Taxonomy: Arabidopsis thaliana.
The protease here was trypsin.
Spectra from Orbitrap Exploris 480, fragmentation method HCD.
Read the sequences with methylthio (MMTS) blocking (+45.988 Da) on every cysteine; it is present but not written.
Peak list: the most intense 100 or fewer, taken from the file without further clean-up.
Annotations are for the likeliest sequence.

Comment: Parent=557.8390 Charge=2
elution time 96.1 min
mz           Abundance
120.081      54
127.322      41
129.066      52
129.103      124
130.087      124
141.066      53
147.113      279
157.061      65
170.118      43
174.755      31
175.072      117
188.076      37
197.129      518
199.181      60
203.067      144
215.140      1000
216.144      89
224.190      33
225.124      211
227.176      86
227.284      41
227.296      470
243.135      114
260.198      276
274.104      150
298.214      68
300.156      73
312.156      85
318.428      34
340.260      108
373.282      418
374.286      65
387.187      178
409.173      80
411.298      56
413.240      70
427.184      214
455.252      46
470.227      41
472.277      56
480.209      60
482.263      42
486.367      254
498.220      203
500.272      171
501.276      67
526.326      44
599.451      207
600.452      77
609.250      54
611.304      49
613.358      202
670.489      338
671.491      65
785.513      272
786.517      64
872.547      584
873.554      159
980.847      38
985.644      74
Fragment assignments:
- y1-H2O, 129.103
- y1-NH3, 130.087
- y1, 147.113
- internal-SD-CO, 175.072
- internal-LI-CO, 199.181
- internal-SD, 203.067
- a2, 215.140
- a2 M+1, 216.144
- b2-H2O, 225.124
- internal-LI, 227.176
- b2, 243.135
- y2, 260.198
- internal-SDA, 274.104
- internal-ALI, 298.214
- internal-DAL, 300.156
- b3-H2O, 312.156
- internal-LIL, 340.260
- y3, 373.282
- y3 M+1, 374.286
- internal-LSDA, 387.187
- internal-ALIL, 411.298
- internal-DALI, 413.240
- b4-H2O, 427.184
- y4, 486.367
- b5-H2O, 498.220
- y5, 599.451
- y5 M+1, 600.452
- b6-H2O, 611.304
- y6, 670.489
- y6 M+1, 671.491
- y7, 785.513
- y7 M+1, 786.517
- y8, 872.547
- y8 M+1, 873.554
Candidate: ELSDALILLK 99%
Modified residues: none; Mass error: -1.0 ppm; Matched intensity: 72%; Bonds covered: 8 of 9; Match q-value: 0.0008; Measured neutral mass: 1113.663 Da; Order not fixed by the main ion series: E1-L2